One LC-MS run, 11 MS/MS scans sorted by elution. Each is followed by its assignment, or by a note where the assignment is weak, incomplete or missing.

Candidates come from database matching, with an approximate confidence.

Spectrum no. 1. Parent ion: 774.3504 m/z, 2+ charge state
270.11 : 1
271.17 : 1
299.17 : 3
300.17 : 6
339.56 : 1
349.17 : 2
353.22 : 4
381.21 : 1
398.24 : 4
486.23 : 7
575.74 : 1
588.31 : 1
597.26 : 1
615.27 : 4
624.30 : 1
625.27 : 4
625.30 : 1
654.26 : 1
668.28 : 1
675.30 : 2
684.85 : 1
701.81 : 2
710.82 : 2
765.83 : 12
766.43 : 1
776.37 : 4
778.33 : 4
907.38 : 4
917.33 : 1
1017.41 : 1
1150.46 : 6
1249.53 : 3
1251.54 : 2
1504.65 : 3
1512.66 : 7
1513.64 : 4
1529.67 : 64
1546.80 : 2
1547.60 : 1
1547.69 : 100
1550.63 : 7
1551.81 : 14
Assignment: no reliable match

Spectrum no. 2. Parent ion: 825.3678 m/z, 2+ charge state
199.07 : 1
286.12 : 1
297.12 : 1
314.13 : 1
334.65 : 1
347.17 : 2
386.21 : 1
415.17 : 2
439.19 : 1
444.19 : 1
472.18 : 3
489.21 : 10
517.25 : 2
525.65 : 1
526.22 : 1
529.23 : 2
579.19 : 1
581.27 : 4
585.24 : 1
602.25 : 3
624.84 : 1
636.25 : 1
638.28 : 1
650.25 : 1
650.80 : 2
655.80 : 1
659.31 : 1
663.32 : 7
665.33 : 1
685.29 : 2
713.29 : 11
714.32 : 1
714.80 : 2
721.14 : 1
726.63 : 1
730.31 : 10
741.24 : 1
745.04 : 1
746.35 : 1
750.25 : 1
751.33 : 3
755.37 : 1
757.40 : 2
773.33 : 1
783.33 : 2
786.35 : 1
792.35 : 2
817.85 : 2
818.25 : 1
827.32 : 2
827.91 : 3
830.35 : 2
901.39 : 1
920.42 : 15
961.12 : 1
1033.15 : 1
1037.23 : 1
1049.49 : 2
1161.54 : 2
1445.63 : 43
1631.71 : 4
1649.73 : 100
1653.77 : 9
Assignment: no peptide assigned

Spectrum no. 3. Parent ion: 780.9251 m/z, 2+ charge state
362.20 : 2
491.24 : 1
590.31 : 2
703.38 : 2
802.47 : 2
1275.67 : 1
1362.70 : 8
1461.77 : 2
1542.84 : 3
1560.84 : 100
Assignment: VVSLKNGVIQTDC[Carbamidomethyl]K
Confidence: 0.60
Lower-ranked matches: none of these (prob. 0.40)
Annotated peaks: y11+ (1275.67), y12+ (1362.70), y13+ (1461.77), precursor+ (1560.84)

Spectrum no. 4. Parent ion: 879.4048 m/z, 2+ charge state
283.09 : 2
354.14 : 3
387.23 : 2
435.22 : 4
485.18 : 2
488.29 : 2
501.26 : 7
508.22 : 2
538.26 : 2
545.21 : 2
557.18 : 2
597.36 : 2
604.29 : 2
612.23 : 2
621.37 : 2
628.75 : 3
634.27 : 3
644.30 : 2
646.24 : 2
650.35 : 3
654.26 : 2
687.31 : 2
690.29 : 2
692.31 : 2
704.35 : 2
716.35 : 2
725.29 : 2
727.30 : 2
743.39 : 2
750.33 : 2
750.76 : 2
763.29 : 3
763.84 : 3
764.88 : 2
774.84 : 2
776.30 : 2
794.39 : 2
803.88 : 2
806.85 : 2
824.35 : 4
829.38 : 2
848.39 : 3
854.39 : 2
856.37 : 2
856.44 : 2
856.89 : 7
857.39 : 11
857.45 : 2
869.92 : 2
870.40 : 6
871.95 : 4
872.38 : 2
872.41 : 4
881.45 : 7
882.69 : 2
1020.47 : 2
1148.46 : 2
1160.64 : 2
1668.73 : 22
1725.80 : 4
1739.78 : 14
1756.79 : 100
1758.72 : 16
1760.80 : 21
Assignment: no peptide assigned

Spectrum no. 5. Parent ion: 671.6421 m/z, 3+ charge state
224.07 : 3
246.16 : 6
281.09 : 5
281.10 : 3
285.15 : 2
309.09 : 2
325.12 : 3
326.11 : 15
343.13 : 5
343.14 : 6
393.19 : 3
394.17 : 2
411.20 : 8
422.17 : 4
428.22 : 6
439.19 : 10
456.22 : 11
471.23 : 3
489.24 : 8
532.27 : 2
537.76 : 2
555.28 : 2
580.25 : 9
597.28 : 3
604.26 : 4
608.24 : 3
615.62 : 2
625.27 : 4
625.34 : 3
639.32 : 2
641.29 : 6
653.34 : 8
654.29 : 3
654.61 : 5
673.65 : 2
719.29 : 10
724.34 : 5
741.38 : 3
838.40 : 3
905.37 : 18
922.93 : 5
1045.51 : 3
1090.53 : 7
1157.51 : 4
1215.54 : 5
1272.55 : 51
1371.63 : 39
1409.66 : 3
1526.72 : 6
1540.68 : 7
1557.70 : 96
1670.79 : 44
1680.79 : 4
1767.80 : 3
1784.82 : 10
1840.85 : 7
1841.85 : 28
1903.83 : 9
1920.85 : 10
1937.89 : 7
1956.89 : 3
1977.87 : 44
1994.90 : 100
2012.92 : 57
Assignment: unknown

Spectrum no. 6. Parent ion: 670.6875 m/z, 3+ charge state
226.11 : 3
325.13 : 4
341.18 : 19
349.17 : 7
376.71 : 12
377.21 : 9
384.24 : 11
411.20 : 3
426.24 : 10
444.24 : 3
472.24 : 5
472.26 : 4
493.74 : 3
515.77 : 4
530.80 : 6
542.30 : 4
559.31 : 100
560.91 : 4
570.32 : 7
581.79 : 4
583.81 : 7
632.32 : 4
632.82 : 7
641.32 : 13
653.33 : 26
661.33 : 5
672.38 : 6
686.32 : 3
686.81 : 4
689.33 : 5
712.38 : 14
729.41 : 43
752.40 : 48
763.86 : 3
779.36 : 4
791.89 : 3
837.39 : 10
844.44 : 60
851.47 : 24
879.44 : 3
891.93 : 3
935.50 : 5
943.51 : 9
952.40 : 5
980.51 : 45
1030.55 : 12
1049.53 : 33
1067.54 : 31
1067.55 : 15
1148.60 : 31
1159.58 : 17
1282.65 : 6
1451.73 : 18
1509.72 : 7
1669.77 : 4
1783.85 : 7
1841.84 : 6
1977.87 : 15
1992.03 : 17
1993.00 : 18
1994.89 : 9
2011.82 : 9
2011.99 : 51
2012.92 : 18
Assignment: AGVRPGDVVESVNGIPLDSK selected as M+1
Confidence: 0.90
Annotated peaks: y3+ (349.17), y5+ (559.31), y6+ (672.38), y7+ (729.41), b4+ (384.24), b7+ (653.33), b8+ (752.40), b8++ (376.71), b9+ (851.47), b9++ (426.24), b10+ (980.51), b11+ (1067.55), b12++ (583.81), y4-H2O+ (444.24), y7-NH3+ (712.38), b11-H2O+ (1049.53), b12-H2O+ (1148.60), b13-NH3++ (632.32), b13-NH3++ iso1 (632.82)

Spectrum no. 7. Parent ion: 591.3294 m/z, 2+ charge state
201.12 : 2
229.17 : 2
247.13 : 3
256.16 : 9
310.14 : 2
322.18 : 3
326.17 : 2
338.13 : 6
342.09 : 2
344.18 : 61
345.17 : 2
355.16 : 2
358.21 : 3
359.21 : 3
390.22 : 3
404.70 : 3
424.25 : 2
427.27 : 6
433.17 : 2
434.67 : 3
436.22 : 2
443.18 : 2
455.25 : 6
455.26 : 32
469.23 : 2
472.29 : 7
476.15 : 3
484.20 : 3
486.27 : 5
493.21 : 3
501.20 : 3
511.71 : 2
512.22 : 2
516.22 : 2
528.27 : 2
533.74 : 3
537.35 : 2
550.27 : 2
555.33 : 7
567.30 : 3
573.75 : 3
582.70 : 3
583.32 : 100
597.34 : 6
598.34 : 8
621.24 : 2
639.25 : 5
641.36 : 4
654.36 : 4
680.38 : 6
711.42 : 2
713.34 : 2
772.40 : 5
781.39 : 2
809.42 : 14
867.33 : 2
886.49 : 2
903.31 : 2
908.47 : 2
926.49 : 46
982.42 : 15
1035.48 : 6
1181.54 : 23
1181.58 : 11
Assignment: no reliable match

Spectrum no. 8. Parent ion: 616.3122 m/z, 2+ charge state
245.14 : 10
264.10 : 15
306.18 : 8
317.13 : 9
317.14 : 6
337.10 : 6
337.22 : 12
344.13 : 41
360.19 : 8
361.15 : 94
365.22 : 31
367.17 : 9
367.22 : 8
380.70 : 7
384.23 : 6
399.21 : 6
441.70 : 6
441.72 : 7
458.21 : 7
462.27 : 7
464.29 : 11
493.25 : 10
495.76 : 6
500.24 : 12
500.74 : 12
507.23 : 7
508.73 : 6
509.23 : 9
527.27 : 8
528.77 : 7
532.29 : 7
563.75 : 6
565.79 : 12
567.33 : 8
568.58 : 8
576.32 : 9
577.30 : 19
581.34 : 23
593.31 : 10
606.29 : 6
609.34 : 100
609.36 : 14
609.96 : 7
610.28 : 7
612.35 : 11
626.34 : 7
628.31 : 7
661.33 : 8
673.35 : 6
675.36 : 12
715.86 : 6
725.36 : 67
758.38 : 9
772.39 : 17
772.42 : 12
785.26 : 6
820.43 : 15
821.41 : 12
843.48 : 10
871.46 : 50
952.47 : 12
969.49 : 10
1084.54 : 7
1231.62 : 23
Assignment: unassigned

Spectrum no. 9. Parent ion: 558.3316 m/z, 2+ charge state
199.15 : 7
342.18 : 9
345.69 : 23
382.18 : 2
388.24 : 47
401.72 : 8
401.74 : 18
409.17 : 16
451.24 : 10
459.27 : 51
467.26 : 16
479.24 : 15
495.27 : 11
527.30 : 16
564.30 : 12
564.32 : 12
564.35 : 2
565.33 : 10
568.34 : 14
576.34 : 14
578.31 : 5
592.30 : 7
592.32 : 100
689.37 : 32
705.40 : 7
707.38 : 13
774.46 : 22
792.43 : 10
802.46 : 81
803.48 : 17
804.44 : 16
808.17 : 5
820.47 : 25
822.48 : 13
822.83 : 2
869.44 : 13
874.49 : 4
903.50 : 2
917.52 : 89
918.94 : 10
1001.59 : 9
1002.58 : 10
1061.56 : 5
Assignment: not identified

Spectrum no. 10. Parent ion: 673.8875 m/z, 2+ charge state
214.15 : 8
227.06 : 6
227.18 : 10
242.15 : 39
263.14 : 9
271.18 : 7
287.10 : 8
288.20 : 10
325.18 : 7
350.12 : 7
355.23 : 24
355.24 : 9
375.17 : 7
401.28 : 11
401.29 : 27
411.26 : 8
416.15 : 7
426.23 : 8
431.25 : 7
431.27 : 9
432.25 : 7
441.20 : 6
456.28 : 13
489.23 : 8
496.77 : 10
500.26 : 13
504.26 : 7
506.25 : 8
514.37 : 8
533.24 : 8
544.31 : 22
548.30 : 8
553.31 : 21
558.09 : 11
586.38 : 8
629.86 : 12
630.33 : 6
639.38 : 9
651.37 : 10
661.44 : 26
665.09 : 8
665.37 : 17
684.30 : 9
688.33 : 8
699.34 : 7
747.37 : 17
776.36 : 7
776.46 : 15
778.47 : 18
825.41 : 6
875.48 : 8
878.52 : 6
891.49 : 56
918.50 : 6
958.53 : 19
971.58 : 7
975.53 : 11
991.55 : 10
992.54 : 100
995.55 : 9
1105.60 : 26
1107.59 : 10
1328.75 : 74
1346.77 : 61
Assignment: not identified
Several fragments fit a peptide of similar m/z: AGLLTNDFLLLR (2+), giving b3+ (242.15), y3+ (401.29), b5+ (456.28), y4+ (514.37), y5+ (661.44), y6+ (776.46), y8+ (991.55)

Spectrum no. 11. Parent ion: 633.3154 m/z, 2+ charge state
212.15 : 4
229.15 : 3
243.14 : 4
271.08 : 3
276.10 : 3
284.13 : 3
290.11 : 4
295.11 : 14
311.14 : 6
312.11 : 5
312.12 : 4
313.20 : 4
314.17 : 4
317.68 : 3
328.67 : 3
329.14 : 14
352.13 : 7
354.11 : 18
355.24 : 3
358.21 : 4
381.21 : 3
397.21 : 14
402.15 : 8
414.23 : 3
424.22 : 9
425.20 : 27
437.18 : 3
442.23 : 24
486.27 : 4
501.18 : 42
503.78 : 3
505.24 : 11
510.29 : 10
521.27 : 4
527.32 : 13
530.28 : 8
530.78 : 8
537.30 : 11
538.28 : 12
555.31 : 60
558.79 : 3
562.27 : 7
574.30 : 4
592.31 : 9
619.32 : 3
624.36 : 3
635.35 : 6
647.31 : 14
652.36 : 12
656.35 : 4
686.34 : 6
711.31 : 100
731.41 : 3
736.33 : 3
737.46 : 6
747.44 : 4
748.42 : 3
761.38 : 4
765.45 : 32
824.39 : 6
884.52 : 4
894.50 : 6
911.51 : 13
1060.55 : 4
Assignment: unassigned

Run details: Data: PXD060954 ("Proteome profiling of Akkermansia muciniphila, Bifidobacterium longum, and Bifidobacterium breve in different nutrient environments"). The sample analysed here came from Akkermansia muciniphila ATCC BAA-835. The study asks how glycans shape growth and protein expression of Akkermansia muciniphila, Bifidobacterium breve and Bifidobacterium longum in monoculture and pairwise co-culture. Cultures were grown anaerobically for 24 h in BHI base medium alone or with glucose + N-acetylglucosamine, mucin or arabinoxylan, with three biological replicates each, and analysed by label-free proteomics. Recorded for this sample: strain: ATCC BAA-835; treatment: monoculture; medium: BHI base medium; material: cell pellet; time: 24 h. Digest: trypsin. The instrument used was timsTOF Pro.